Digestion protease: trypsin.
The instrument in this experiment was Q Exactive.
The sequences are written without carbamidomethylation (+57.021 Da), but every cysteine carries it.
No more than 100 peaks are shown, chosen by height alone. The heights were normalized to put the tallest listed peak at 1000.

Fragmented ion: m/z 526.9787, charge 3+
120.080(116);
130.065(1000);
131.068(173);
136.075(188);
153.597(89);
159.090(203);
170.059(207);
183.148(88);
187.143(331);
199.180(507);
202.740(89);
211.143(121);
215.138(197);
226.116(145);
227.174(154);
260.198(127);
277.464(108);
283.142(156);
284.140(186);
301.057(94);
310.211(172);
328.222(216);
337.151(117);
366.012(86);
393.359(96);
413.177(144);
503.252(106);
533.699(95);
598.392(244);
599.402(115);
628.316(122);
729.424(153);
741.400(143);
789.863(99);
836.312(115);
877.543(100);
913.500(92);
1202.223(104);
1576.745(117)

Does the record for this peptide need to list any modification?
Negative.

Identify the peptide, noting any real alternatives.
{"LITIQPWEPQLIK": 0.99}

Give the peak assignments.
199.180 (a2); 187.143 (y3(2+)); 598.392 (y5); 328.222 (b3); 159.090 (W immonium); 310.211 (b3-H2O); 227.174 (b2); 413.177 (internal PWE); 260.198 (y2); 913.500 (y7)

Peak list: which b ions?
b2 and b3.

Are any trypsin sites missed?
No.

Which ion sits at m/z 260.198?
At m/z 260.198 the ion is y2, which denotes the last 2 residues (IK), charge 1+.

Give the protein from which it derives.
Ribosome-recycling factor (frr, A0A0K2GB51), residues 66 to 78.